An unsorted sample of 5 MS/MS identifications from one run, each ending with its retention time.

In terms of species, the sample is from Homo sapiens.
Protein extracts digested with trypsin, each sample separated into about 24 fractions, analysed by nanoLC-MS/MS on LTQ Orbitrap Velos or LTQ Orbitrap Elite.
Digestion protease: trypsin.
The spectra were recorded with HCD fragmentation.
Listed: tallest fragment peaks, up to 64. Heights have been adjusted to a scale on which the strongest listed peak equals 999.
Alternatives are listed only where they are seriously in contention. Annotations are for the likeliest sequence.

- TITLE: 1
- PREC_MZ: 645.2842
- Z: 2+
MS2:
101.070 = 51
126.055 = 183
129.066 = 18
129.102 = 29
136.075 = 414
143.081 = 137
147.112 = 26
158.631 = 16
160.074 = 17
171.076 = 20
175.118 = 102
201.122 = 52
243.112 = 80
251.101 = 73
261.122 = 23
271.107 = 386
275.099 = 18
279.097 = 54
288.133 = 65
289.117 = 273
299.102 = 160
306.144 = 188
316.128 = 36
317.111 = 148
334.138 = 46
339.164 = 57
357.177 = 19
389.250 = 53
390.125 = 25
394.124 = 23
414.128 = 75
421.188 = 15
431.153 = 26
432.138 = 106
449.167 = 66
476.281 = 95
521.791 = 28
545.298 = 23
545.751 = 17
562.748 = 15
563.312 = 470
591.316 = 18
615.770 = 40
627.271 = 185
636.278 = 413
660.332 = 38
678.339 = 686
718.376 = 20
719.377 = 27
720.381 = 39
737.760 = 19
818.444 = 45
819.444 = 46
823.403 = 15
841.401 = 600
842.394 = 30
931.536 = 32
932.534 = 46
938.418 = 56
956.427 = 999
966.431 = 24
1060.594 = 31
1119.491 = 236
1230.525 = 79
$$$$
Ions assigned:
- 101.070: imm. Q
- 136.075: imm. Y
- 143.081: a1
- 171.076: b1
- 175.118: y1
- 251.101: internal YD-28
- 279.097: internal YD
- 306.144: a2
- 316.128: b2-18
- 317.111: b2-17
- 334.138: b2
- 389.250: y3
- 394.124: internal DYD
- 431.153: b3-18
- 432.138: b3-17
- 449.167: b3
- 476.281: y4
- 545.298: y5-18
- 563.312: y5
- 636.278: parent-18(2+)
- 660.332: y6-18
- 678.339: y6
- 841.401: y7
- 938.418: y8-18
- 956.427: y8
- 1119.491: y9
Matches: {"(+42.01)-QYDYDSSTIR": "very high, 99%"}
Recorded at 33.7 min

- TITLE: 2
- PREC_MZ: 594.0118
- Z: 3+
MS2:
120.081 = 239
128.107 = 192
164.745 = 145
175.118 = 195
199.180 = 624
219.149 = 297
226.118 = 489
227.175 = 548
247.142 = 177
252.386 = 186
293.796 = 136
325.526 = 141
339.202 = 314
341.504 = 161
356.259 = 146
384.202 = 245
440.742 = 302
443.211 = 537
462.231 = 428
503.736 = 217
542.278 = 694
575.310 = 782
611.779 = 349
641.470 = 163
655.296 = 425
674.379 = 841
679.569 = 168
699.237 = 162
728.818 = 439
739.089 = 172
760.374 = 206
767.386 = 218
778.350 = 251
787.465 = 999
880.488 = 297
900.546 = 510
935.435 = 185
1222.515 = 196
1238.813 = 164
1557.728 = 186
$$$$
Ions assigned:
- 128.107: a1
- 175.118: y1
- 199.180: internal LL-28
- 226.118: internal PQ
- 227.175: internal LL
- 339.202: internal PQL
- 443.211: b4
- 462.231: y4
- 542.278: b5
- 575.310: y5
- 674.379: y6
- 767.386: b7
- 787.465: y7
- 880.488: b8
- 900.546: y8
Matches: {"(+42.01)-ITEGVPQLLIVLTADR": "very high, 99%"}
Recorded at 98.4 min

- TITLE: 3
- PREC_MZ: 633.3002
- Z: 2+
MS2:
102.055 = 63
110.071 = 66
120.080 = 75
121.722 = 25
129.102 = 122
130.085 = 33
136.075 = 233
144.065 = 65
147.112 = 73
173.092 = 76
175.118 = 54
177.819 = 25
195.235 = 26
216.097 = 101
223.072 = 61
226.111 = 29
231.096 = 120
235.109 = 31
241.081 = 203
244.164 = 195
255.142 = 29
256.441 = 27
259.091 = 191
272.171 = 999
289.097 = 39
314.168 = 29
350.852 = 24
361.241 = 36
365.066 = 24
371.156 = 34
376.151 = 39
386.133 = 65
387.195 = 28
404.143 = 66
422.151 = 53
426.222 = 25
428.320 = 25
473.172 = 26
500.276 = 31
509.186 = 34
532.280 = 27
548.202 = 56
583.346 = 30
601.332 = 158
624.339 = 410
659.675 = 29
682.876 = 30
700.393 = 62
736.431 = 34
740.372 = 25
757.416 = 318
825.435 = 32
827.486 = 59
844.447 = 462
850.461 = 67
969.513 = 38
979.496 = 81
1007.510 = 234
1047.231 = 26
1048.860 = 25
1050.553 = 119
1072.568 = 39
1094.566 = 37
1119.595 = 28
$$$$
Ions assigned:
- 102.055: imm. E
- 136.075: imm. Y
- 144.065: a1
- 175.118: y1
- 231.096: a2
- 241.081: b2-18
- 255.142: y2-17
- 259.091: b2
- 272.171: y2
- 387.195: y3
- 404.143: b3-18
- 422.151: b3
- 500.276: y4
- 509.186: b4
- 548.202: b5-18
- 601.332: y5
- 700.393: y6
- 757.416: y7
- 844.447: y8
- 1007.510: y9
Matches: {"(+42.01)-ESYSGVTLDPR": "high, 90%"}
Recorded at 41.9 min

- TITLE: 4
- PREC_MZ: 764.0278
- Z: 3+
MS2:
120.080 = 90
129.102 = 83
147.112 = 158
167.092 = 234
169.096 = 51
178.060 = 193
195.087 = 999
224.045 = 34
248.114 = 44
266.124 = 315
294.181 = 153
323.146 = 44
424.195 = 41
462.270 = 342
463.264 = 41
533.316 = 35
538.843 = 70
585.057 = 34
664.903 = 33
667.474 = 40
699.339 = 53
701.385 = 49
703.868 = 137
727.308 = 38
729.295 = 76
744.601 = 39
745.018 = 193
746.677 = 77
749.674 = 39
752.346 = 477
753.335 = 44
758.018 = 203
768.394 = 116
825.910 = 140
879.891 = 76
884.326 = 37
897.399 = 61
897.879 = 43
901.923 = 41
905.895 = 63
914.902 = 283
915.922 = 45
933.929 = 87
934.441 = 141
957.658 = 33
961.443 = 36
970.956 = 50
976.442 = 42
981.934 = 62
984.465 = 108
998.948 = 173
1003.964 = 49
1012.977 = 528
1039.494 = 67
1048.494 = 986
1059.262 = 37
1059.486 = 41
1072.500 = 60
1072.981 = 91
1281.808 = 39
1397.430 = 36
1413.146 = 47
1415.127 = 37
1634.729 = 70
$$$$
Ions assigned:
- 120.080: imm. F
- 129.102: y1-18
- 147.112: y1
- 167.092: a2
- 169.096: internal AP
- 195.087: b2
- 248.114: b3-18
- 266.124: b3
- 294.181: y2
- 323.146: b4
- 424.195: b5
- 462.270: y4
- 533.316: y5
- 703.868: y13(2+)
- 727.308: b14-18(2+)
- 745.018: y21(3+)
- 758.018: parent-18(3+)
- 768.394: y14(2+)
- 825.910: y15(2+)
- 884.326: b9
- 905.895: b18-18(2+)
- 914.902: b18(2+)
- 933.929: y17(2+)
- 984.465: y18(2+)
- 998.948: b20(2+)
- 1003.964: y19-18(2+)
- 1012.977: y19(2+)
- 1039.494: y20-18(2+)
- 1048.494: y20(2+)
- 1072.500: b21(2+)
Matches: {"GHAGTTDN(+0.98)EKRSESQGTAPAFK": "very high, 99%"}
Recorded at 16.8 min

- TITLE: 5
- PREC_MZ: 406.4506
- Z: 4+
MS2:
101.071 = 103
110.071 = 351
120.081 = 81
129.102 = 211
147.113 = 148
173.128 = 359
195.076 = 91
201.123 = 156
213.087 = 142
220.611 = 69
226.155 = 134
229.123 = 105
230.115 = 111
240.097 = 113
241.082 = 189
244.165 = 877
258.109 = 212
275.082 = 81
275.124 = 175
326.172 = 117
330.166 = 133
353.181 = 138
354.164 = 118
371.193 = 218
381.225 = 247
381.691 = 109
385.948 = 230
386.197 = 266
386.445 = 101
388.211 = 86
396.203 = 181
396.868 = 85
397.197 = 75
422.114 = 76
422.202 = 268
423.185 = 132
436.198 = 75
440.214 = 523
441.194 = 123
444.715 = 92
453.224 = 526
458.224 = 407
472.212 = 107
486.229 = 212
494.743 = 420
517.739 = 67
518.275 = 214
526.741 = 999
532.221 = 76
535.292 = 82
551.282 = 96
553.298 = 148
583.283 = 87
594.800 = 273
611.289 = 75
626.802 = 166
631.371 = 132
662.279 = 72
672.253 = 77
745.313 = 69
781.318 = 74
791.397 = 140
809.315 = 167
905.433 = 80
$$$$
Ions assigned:
- 101.071: a1
- 110.071: imm. H
- 129.102: y1-18
- 147.113: y1
- 173.128: internal IS-28
- 201.123: internal IS
- 226.155: y2-18
- 230.115: a2
- 240.097: b2-18
- 241.082: b2-17
- 244.165: y2
- 258.109: b2
- 275.082: internal NC(+57.02)
- 275.124: internal HH
- 330.166: internal EIS
- 353.181: b3-18
- 354.164: b3-17
- 371.193: b3
- 381.225: y3
- 388.211: internal LHH
- 396.203: y6(2+)
- 422.114: internal M(+15.99)NC(+57.02)
- 440.214: b4-18
- 441.194: b4-17
- 444.715: y7-17(2+)
- 453.224: y7(2+)
- 458.224: b4
- 494.743: y8-64(2+)
- 526.741: y8(2+)
- 551.282: y9-64(2+)
- 553.298: b5-18
- 583.283: y9(2+)
- 594.800: y10-64(2+)
- 626.802: y10(2+)
- 631.371: y5
- 791.397: y6
- 905.433: y7
Matches: {"QEISIM(+15.99)NC(+57.02)LHHPK": "very high, 99%"}
Recorded at 29.0 min